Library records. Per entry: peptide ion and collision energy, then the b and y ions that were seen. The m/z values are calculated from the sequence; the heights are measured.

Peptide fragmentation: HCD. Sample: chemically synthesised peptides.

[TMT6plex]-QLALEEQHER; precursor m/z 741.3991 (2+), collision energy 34
175.119 639 y(1)
358.229 999 b(1)
441.220 130 y(3)
471.313 460 b(2)
542.350 430 b(3)
569.279 410 y(4)
654.343 320 b(9) 2+
655.434 230 b(4)
698.322 400 y(5)
784.477 420 b(5)
827.364 150 y(6)
913.519 280 b(6)
940.448 270 y(7)
1011.485 410 y(8)
1041.578 180 b(7)
1124.569 509 y(9)
1178.637 110 b(8)
1307.679 200 b(9)

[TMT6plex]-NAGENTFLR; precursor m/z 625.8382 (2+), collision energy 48
175.119 999 y(1)
288.203 120 y(2)
344.213 539 b(1)
415.250 330 b(2)
435.271 90 y(3)
472.272 390 b(3)
536.319 50 y(4)
601.314 559 b(4)
650.362 120 y(5)
715.357 470 b(5)
779.405 10 y(6)
816.405 130 b(6)
836.426 30 y(7)
907.463 50 y(8)
963.473 20 b(7)

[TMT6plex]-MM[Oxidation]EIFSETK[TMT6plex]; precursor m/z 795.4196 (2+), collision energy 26
361.211 639 b(1)
376.276 709 y(1)
477.323 749 y(2)
508.246 190 b(2)
606.366 230 y(3)
637.289 500 b(3)
693.398 639 y(4)
750.373 480 b(4)
840.466 999 y(5)
897.441 290 b(5)
953.551 539 y(6)
984.473 80 b(6)
1082.593 250 y(7)
1113.516 400 b(7)
1214.563 170 b(8)
1229.629 260 y(8)

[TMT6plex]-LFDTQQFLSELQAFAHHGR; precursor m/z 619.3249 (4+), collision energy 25
175.119 20 y(1)
232.140 50 y(2)
343.254 50 b(1)
369.199 80 y(3)
398.204 10 y(7) 2+
455.906 30 y(12) 3+
462.233 50 y(8) 2+
490.323 100 b(2)
504.928 30 y(13) 3+
506.258 60 y(4)
518.775 140 y(9) 2+
547.615 20 y(14) 3+
577.295 70 y(5)
583.297 160 y(10) 2+
590.301 20 y(15) 3+
605.350 410 b(3)
626.813 999 y(11) 2+
683.355 909 y(12) 2+
706.397 300 b(4)
724.364 80 y(6)
748.386 50 b(17) 3+
756.889 819 y(13) 2+
795.401 100 y(7)
820.918 440 y(14) 2+
834.456 310 b(5)
884.948 20 y(15) 2+
923.459 70 y(8)
962.514 280 b(6)
1036.544 30 y(9)
1109.583 60 b(7)
1165.586 10 y(10)
1252.618 20 y(11)

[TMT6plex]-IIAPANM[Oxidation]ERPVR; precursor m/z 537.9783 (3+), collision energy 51
175.119 629 y(1)
186.124 130 y(3) 2+
264.174 80 y(4) 2+
274.187 60 y(2)
328.696 70 y(5) 2+
343.254 999 b(1)
371.240 519 y(3)
456.338 939 b(2)
527.375 959 b(3)
621.347 30 b(9) 2+
624.428 30 b(4)
656.384 10 y(5)
695.465 80 b(5)
809.508 20 b(6)
988.499 10 y(8)

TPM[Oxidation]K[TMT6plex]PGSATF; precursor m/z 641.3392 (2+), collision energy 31
166.086 100 y(1)
199.108 80 b(2)
267.134 210 y(2)
346.143 20 b(3)
400.731 30 b(5) 2+
429.241 60 b(6) 2+
468.771 40 y(7) 2+
472.757 90 b(7) 2+
508.276 330 b(8) 2+
542.289 20 y(8) 2+
558.800 410 b(9) 2+
579.277 999 y(6)
590.815 529 y(9) 2+
703.401 709 b(4)
857.475 20 b(6)
936.535 330 y(7)
944.507 40 b(7)
1015.544 130 b(8)
1083.571 150 y(8)
1116.592 40 b(9)
1180.623 20 y(9)